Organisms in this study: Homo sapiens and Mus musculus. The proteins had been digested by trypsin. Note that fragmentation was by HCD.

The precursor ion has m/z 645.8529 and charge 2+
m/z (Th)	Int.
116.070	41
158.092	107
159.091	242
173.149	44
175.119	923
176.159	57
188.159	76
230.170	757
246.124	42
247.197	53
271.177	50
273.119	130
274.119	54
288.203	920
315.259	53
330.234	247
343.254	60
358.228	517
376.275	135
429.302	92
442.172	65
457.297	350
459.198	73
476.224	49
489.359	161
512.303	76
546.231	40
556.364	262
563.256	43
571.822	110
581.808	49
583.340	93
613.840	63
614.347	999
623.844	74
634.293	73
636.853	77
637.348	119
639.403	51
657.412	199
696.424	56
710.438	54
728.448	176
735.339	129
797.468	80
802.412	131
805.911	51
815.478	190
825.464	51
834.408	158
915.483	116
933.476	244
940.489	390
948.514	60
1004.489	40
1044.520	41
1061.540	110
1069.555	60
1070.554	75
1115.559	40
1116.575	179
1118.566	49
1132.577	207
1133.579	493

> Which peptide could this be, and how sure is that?
(+229.16)-QVVTASWDR (confident, 99%)

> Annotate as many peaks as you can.
175.119 [y1] | 230.170 [cleaved tag] | 358.228 [b1] | 457.297 [b2] | 556.364 [b3] | 330.234 [a1] | 933.476 [y8] | 159.091 [immonium W] | 657.412 [b4] | 815.478 [b6] | 728.448 [b5] | 834.408 [y7] | 273.119 [y2-NH3] | 735.339 [y6] | 158.092 [y1-NH3] | 429.302 [a2] | 797.468 [b6-H2O] | 636.853 [precursor-H2O(2+)] | 634.293 [y5] | 459.198 [y3-NH3] | 710.438 [b5-H2O] | 274.119 [internal SW] | 639.403 [b4-H2O] | 476.224 [y3] | 563.256 [y4] | 246.124 [internal SW-CO] | 546.231 [y4-NH3]

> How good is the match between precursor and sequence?
A theoretical m/z of 645.8538 puts the error at -1.4 ppm.

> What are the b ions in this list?
b1, b2, b3, b4, b5 and b6.

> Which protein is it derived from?
WD repeat-containing protein 37 (Wdr37, Q8CBE3, Mus musculus), residues 297 to 305.

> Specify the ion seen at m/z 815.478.
The peak at m/z 815.478 comes from b6, that is, the first 6 residues (QVVTAS), charge 1+.